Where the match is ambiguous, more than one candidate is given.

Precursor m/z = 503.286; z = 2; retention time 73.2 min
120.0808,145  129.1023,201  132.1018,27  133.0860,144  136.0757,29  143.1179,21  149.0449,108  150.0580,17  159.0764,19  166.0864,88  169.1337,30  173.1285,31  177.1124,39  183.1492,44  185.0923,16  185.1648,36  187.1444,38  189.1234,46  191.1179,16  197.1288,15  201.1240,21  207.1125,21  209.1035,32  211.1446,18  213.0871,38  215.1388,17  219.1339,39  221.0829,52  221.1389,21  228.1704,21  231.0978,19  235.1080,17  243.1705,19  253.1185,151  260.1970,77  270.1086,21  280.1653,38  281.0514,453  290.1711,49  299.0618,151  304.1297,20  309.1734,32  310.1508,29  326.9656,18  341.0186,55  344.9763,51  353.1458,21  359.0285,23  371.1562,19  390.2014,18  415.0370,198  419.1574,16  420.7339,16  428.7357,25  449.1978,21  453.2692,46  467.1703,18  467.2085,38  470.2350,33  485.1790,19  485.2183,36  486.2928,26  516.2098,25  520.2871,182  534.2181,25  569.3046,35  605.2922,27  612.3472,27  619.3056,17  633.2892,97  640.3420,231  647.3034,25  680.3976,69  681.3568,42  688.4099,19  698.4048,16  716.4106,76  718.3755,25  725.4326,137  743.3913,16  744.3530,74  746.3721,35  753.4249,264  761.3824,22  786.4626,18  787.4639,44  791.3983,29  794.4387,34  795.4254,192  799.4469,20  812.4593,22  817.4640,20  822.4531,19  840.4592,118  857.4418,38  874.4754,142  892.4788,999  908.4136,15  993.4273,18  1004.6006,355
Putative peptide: LPDGTYVKL
Probability: 99%
Alternatives: n/a
Chemical formula: C47H76N10O14; Calculated monoisotopic mass: 1004.5542 Da; Intensity explained: 29%; Bonds covered: 6 of 8; Protein match: Peroxisomal acyl-coenzyme A oxidase 2 (ACOX2, Q99424); Residues: 275-283; Species: Homo sapiens; Order not fixed by the main ion series: G4-Y6
Ion assignments: 132.1018 [y1]; 136.0757 [immonium Y]; 183.1492 [a2]; 211.1446 [b2]; 243.1705 [y2-NH3]; 260.1970 [y2]; 270.1086 [internal PDG]; 371.1562 [internal PDGT]; 428.7357 [b8-H2O 2+]; 534.2181 [internal PDGTY]; 619.3056 [a6]; 633.2892 [internal PDGTYV]; 647.3034 [b6]; 680.3976 [y6]; 718.3755 [a7]; 746.3721 [b7]; 795.4254 [y7]; 857.4418 [b8-NH3]; 874.4754 [b8]; 892.4788 [y8]

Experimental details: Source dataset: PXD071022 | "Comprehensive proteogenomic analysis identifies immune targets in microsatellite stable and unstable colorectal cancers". Biological source: Homo sapiens. Sample conditions: material: primary tumor tissue (rectum); clinical group: rectum adenocarcinoma; extract: HLA class I peptides (W6/32 immunoprecipitation). No protease was used to prepare these peptides. The peptides were measured on Orbitrap Ascend.